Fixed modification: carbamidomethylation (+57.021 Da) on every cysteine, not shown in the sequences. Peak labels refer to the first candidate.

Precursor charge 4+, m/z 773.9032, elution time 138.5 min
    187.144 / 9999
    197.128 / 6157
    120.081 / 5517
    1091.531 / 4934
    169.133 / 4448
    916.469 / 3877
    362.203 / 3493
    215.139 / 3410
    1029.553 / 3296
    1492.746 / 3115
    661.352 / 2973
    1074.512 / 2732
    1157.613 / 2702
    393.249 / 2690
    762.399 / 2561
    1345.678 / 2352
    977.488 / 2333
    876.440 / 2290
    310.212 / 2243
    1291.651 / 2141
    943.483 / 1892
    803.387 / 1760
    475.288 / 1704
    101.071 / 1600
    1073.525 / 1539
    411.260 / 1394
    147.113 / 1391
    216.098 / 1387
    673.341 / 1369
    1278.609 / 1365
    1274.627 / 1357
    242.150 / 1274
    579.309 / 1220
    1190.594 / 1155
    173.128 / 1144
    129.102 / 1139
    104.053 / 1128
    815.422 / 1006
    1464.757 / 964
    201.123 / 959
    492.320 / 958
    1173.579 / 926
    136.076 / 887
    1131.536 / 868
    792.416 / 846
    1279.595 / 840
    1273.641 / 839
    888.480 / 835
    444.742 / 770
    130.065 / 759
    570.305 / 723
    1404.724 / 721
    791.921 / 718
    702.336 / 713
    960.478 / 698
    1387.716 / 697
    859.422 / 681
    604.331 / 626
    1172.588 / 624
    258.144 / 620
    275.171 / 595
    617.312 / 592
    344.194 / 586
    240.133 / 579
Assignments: 101.071 imm Q | 104.053 imm M | 120.081 imm F | 129.102 y1-18 | 147.113 y1 | 173.128 TV-28 internal | 187.144 a2 | 197.128 b2-18 | 201.123 TV internal | 215.139 b2 | 216.098 NT internal | 242.150 LQ internal | 258.144 y2-17 | 275.171 y2 | 310.212 PVI internal | 344.194 y3-18 | 362.203 y3 | 411.260 PVIT internal | 475.288 y4 | 570.305 b9-18^2+ | 579.309 b9^2+ | 604.331 y5 | 617.312 b5 | 661.352 y6 | 673.341 b11^2+ | 762.399 y7 | 791.921 y15-18^2+ | 792.416 y15-17^2+ | 803.387 b6 | 859.422 y8-17 | 876.440 y8 | 888.480 a7 | 916.469 b7 | 943.483 b16-17^2+ | 977.488 y9 | 1029.553 b8 | 1073.525 y10-18 | 1074.512 y10-17 | 1091.531 y10 | 1157.613 b9 | 1172.588 y11-18 | 1173.579 y11-17 | 1190.594 y11 | 1273.641 y12-18 | 1274.627 y12-17 | 1291.651 y12 | 1345.678 b11 | 1387.716 y13-17 | 1404.724 y13 | 1464.757 a12 | 1492.746 b12
Leading candidate: TIMDRWILQMGFPVITVNTNTGEISQK [99%]
Molecular formula: C137H222N36O41S2
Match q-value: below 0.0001
Protein: Aminopeptidase N (Anpep, P97449)
Position in protein: 538-564

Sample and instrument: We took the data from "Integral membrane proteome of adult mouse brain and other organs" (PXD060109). Derived from Mus musculus. Enzyme: trypsin.